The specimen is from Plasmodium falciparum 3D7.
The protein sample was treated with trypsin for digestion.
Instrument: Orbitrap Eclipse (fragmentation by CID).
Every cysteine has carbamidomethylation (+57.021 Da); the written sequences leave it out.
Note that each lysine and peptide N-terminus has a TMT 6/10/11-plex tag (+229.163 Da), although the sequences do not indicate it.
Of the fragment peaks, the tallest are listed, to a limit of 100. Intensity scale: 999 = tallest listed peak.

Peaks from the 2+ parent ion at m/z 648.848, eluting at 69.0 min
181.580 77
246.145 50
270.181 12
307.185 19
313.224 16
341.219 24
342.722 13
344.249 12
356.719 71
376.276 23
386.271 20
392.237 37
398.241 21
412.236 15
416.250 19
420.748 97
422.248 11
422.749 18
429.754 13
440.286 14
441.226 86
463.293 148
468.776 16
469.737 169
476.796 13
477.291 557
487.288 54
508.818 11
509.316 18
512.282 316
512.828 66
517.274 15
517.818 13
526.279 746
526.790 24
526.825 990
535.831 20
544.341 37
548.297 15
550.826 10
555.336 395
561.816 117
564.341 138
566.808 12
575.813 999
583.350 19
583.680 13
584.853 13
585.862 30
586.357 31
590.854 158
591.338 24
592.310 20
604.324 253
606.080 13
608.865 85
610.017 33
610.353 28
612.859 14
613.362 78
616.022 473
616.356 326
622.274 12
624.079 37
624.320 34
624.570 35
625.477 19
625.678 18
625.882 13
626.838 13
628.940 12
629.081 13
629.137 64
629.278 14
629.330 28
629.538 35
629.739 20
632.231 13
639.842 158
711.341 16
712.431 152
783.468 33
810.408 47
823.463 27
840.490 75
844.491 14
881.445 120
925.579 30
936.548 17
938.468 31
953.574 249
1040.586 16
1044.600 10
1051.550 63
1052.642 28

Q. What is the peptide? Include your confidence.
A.
* RSAS[Phospho]VAGIVGA: 90%
* RS[Phospho]ASVAGIVGA: 10%

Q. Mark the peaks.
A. 246.145: y3, 270.181: internal GIV, 341.219: y4-H2O, 356.719: b5-H3PO4++, 386.271: b1, 392.237: b6-H3PO4++, 416.250: y5, 420.748: b7-H3PO4++, 441.226: b6++, 469.737: b7++, 477.291: b8-H3PO4++, 487.288: y6, 517.274: b8-H2O++, 526.279: b8++, 526.825: b9-H3PO4++, 544.341: b3, 555.336: b10-H3PO4++, 566.808: b9-H2O++, 575.813: b9++, 586.357: y7, 604.324: b10++, 613.362: b4-H3PO4, 639.842: precursor-H2O++, 711.341: b4, 712.431: b5-H3PO4, 783.468: b6-H3PO4, 810.408: b5, 840.490: b7-H3PO4, 881.445: b6, 938.468: b7, 953.574: b8-H3PO4, 1051.550: b8, 1052.642: b9-H3PO4

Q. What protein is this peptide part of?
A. Rhoptry-associated protein 1 (PF3D7_1410400, Q8ILZ1), residues 180 to 190.

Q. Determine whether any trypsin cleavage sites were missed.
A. Missed cleavage count: 1; located after R1.

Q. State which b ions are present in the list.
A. b1, b3, b4, b5, b6, b7, b8, b9 and b10.

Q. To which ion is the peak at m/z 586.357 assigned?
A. The signal at m/z 586.357 corresponds to y7, namely the last 7 residues (VAGIVGA), charge 1+.